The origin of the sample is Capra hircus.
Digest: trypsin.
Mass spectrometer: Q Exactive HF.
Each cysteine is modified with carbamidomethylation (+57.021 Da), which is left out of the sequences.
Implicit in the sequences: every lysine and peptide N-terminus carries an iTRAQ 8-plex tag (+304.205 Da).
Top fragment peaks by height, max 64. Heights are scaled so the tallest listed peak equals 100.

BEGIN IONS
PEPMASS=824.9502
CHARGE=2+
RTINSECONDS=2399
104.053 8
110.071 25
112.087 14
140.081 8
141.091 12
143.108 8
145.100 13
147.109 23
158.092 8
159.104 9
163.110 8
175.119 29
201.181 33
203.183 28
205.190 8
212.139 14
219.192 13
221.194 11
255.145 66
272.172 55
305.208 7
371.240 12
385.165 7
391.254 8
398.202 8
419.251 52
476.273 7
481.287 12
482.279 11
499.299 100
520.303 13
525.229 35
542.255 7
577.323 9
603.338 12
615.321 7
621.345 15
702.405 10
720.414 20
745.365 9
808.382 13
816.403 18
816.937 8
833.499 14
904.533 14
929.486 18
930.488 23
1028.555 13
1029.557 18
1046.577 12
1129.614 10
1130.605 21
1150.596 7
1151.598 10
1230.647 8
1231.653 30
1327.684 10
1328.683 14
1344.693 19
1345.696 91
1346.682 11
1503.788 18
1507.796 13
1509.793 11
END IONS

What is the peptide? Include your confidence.
NTTVLAMDQVPR (confidence 99%)

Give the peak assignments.
104.05 -> immonium M; 112.09 -> immonium R-NH3; 158.09 -> y1-NH3; 175.12 -> y1; 255.15 -> y2-NH3; 272.17 -> y2; 371.24 -> y3; 391.25 -> a1; 419.25 -> b1; 481.29 -> y4-H2O; 499.30 -> y4; 520.30 -> b2; 603.34 -> b3-H2O; 621.35 -> b3; 702.41 -> b4-H2O; 720.41 -> b4; 745.37 -> y6; 816.40 -> y7; 833.50 -> b5; 904.53 -> b6; 929.49 -> y8; 1028.56 -> y9; 1129.61 -> y10; 1150.60 -> b8; 1151.60 -> b8 M+1; 1230.65 -> y11

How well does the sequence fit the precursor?
The m/z calculates to 824.9533, so the error is -3.8 ppm.